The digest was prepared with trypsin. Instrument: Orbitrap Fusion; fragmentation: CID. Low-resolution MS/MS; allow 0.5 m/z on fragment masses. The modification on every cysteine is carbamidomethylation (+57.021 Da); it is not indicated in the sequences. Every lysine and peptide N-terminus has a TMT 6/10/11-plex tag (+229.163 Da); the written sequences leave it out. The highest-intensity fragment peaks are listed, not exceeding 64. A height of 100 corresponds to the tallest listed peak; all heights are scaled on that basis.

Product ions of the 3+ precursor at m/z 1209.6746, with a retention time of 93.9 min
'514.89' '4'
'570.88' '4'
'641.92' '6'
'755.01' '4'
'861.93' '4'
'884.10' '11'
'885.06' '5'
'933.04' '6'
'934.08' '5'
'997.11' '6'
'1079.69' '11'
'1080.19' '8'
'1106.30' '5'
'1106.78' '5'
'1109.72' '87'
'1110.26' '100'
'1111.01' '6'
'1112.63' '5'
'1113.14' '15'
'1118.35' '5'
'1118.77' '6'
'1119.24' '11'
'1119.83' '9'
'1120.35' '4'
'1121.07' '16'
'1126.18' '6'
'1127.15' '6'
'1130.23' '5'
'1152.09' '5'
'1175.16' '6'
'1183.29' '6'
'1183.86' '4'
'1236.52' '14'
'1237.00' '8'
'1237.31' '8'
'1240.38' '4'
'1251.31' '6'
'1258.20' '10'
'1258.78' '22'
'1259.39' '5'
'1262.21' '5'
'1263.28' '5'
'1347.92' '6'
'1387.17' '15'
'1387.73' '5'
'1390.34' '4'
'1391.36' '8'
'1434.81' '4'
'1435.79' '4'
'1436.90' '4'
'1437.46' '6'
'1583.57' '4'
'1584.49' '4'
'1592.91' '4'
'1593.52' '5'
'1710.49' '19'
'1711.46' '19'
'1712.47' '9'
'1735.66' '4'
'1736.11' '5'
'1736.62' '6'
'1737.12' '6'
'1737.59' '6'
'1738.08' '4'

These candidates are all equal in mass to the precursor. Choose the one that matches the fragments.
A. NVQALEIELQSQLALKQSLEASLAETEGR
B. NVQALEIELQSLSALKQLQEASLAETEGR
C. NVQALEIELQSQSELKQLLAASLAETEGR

A, peptide NVQALEIELQSQLALKQSLEASLAETEGR. The number of matched b and y ions is 19 for A, 14 for B and 14 for C.

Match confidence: very strong, 99%
Identified fragments: 933.04 = y9, 1175.16 = y11, 1262.21 = y12, 1390.34 = y13, 1130.23 = y19 2+, 570.88 = b3, 641.92 = b4, 755.01 = b5, 884.10 = b6, 997.11 = b7, 1126.18 = b8, 1119.24 = b16 2+, 1437.46 = b11-NH3, 1109.72 = b16-H2O 2+, 885.06 = b6 isotope, 934.08 = y9 isotope, 1263.28 = y12 isotope